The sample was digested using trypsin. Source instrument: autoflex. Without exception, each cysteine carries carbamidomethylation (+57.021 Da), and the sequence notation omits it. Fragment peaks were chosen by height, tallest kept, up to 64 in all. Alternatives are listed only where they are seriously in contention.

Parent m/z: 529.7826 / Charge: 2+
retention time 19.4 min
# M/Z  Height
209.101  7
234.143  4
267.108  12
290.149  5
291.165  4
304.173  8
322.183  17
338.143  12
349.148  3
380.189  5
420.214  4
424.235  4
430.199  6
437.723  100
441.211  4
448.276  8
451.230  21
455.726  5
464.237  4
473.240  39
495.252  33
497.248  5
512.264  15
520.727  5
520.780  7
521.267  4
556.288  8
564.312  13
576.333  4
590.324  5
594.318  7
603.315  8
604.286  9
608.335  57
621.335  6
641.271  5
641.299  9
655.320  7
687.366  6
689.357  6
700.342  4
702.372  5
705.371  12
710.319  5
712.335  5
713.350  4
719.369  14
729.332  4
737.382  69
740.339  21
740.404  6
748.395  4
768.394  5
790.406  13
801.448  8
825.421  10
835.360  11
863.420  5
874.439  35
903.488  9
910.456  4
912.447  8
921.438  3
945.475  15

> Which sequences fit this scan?
LAHEIGFGSK (very high, 99%)

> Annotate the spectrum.
209.101 -> int(AH), 234.143 -> y2, 267.108 -> int(HE), 291.165 -> y3, 304.173 -> b3-H2O, 322.183 -> b3, 338.143 -> int(AHE), 349.148 -> int(GFGS), 380.189 -> int(HEI), 420.214 -> y4-H2O, 437.723 -> y8++, 451.230 -> b4, 464.237 -> y9-H2O++, 473.240 -> y9++, 495.252 -> y5, 520.780 -> precursor-H2O++, 521.267 -> precursor-NH3++, 564.312 -> b5, 590.324 -> y6-H2O, 603.315 -> b6-H2O, 608.335 -> y6, 621.335 -> b6, 719.369 -> y7-H2O, 737.382 -> y7, 740.404 -> a7, 768.394 -> b7, 825.421 -> b8, 874.439 -> y8, 912.447 -> b9, 945.475 -> y9

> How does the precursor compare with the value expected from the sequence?
A theoretical m/z of 529.7851 puts the error at -4.7 ppm.